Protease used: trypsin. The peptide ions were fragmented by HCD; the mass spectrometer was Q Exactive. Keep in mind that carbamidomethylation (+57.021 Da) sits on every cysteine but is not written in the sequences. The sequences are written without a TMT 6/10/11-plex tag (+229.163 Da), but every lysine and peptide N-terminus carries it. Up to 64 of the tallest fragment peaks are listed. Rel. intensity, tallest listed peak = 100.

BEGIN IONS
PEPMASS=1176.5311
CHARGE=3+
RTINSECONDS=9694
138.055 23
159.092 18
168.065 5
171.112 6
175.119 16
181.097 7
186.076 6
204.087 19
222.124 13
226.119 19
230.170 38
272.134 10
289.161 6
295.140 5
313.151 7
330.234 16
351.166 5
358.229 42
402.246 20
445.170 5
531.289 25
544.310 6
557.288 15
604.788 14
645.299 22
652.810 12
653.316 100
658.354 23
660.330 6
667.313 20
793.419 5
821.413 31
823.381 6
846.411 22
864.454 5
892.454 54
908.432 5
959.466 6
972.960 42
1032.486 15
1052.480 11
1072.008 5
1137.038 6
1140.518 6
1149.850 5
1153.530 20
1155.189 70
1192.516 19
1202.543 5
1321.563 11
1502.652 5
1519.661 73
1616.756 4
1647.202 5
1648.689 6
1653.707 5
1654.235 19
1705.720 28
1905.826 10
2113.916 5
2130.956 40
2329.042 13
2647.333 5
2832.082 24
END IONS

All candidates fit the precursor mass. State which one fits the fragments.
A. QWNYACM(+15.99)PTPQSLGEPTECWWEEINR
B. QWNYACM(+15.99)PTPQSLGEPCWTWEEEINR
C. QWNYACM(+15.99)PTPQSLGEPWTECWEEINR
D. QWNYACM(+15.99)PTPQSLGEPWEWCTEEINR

Option A, QWNYACM(+15.99)PTPQSLGEPTECWWEEINR.

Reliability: almost certain
Marked peaks:
m/z 159.092: Imm-W
m/z 171.112: int. LG
m/z 175.119: y1
m/z 226.119: int. PQ
m/z 230.170: whole tag
m/z 272.134: y2-NH3
m/z 289.161: y2
m/z 295.140: int. PQS-H2O
m/z 313.151: int. PQS
m/z 330.234: a1
m/z 358.229: b1
m/z 402.246: y3
m/z 445.170: int. WEE
m/z 531.289: y4
m/z 544.310: b2
m/z 658.354: b3
m/z 660.330: y5
m/z 793.419: a4
m/z 821.413: b4
m/z 846.411: y6
m/z 864.454: a5
m/z 892.454: b5
m/z 1032.486: y7
m/z 1052.480: b6
m/z 1155.189: p-CH4SO+++
m/z 1192.516: y8
m/z 1321.563: y9
m/z 1502.652: y11-NH3
m/z 1519.661: y11
m/z 1648.689: y12
m/z 1705.720: y13
m/z 1905.826: y15
m/z 2113.916: y17-NH3
m/z 2130.956: y17
m/z 2329.042: y19